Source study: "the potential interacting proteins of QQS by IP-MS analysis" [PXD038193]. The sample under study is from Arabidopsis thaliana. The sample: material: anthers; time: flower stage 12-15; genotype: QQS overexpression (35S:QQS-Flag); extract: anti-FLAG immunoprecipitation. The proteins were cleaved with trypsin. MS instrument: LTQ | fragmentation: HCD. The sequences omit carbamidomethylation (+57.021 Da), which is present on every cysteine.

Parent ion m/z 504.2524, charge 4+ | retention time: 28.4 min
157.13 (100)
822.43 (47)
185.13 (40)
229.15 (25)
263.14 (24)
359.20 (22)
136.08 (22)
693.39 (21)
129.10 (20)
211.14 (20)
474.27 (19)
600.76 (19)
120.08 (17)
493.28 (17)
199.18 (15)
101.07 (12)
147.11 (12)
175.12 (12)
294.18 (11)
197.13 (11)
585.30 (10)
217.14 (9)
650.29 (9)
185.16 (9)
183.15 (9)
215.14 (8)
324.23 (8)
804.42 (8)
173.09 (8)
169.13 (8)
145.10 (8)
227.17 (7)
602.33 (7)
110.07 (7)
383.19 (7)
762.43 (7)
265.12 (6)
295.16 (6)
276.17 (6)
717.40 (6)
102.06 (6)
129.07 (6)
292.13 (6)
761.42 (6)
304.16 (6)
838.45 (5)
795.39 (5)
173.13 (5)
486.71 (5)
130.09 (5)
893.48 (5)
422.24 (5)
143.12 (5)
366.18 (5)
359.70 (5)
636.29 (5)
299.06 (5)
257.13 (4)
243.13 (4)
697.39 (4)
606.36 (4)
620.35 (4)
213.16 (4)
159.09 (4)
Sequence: FKAEDDEHVEVIQGIER
Certainty: 99%
Formula: C87H136N24O31
Error: +0.1 ppm
Intensity explained: 18%
Bond coverage: 8 of 16
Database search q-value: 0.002
Peak labels: y_1 175.12; y_2 304.16; y_4 474.27; y_5 602.33; b_2 276.17; b_8++ 486.71; b_10++ 600.76; b_11++ 650.29; y_5-NH3 585.30; y_6-H2O 697.39; immonium Q 101.07; immonium E 102.06; immonium H 110.07; immonium F 120.08